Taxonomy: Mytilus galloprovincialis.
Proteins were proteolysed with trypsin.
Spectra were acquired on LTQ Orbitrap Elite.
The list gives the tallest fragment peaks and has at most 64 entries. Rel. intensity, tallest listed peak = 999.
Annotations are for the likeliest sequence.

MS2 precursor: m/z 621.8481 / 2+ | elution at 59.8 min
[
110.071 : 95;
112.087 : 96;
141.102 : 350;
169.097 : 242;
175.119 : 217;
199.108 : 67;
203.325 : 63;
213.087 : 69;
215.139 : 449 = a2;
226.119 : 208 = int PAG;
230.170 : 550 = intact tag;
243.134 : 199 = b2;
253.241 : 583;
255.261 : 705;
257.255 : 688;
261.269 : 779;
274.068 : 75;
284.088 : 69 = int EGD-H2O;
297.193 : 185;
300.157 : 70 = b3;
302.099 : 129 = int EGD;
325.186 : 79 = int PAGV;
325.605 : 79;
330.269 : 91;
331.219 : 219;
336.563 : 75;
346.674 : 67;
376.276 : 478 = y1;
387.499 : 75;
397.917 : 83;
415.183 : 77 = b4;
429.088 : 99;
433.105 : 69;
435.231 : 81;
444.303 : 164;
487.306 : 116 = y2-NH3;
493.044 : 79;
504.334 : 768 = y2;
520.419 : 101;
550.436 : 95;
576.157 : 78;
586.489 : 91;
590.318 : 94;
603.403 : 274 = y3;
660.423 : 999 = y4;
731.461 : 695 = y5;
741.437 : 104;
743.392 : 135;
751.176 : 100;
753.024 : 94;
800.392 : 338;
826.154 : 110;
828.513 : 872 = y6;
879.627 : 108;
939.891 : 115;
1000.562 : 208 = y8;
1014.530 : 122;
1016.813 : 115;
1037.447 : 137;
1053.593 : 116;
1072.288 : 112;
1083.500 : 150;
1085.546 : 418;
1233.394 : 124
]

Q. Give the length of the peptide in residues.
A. A total of 10 residues.

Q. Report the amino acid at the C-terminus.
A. K, that is, lysine.

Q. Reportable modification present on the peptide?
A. Yes, it bears a TMT 6/10/11-plex tag on K10.

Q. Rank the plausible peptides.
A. IEGDPAGVQK(+229.16)
How sure: firm, 99%

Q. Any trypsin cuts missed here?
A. No, none.

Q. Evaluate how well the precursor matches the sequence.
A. The calculated m/z is 621.8482, so the error is -0.2 ppm.